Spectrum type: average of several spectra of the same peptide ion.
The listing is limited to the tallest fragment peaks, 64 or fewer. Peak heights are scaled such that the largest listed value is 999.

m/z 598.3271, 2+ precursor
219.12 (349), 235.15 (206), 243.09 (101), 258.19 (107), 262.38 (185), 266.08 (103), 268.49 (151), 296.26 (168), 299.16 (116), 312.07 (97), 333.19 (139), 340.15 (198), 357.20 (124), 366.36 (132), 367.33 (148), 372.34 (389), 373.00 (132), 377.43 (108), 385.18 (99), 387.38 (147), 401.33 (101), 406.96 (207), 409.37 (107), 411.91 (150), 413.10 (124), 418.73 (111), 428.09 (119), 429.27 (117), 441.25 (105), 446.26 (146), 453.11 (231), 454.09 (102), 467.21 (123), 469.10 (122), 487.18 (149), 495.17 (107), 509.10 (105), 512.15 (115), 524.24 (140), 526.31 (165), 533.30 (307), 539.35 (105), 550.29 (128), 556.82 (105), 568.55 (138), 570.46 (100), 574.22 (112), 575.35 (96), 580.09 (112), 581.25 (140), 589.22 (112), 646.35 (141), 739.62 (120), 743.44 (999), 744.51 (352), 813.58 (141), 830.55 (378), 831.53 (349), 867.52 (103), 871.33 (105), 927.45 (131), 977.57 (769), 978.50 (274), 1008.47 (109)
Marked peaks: 333.19 is y3 +TGR, 446.26 is y4 +I, 533.30 is y5 +S, 646.35 is y6 +L, 743.44 is y7 +P, 372.34 is y7++, 830.55 is y8 +S, 977.57 is y9 +F, 219.12 is b2 +AF, 453.11 is b4 +FS, 550.29 is b5 +P, 744.51 is y7 iso1, 978.50 is y9 iso1
Call: AFFSPLSITGR (confidence 99%)
Chemical formula: C56H86N14O15
Explained intensity: 41%
Protein: Phenylalanine--tRNA ligase beta subunit (pheT, P07395)
Position in protein: 336-346
Taxon: Escherichia coli
Residues the ladder does not order: A1-F2, T9-R11

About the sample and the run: Organism: Escherichia coli. The experiment used HCD for fragmentation. Fragment tolerance: 0.5 m/z.